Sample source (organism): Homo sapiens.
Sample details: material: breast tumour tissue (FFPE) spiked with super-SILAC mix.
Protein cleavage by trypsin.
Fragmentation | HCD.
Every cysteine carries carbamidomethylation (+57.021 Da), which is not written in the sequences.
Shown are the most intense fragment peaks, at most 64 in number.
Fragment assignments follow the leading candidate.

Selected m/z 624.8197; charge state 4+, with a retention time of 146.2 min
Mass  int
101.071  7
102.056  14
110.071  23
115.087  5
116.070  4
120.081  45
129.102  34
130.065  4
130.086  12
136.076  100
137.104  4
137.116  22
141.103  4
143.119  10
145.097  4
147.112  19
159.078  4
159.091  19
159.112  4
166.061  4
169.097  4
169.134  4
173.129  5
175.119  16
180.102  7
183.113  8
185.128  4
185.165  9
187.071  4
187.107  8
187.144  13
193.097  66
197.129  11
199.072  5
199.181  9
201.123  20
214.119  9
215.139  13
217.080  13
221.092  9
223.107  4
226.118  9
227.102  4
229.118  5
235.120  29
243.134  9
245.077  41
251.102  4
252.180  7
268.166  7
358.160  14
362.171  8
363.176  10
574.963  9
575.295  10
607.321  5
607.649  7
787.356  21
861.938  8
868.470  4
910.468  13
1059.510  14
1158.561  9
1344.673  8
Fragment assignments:
147.112,y1 +K
1059.510,y8
1158.561,y9 +V
1344.673,y11 +SV
861.938,y14(2+) +HQI
574.963,y14(3+)
910.468,y15(2+) +P
607.321,y15(3+)
221.092,b2 +GY
129.102,y1-18
130.086,y1-17
116.070,y2-17(2+)
193.097,a2
159.112,int SV-28
169.097,int SV-18
169.134,int VP-28
173.129,int IS-28
183.113,int IS-18
187.107,int SV
197.129,int VP
199.072,int SE-18
201.123,int IS
215.139,int EL-28
217.080,int SE
235.120,int PH
243.134,int EL
245.077,int DE
358.160,int DEL
363.176,int PHQ
101.071,imm Q
102.056,imm E
110.071,imm H
120.081,imm F
136.076,imm Y
575.295,y14(3+) M+1
Peptide: GYDELVPHQISVVSEERFYTK
Posterior probability: 90%
Other contenders: nothing close
Elemental formula: C113H170N28O36 | Theoretical neutral mass: 2495.2333 Da | Intensity explained: 72% | Backbone bonds with an ion: 7 of 20 | Species: Homo sapiens | Neutral mass: 2495.250 Da | Stretches of unproven order: G1-Y2, D3-V6, H8-I10, S11-V12, S14-T20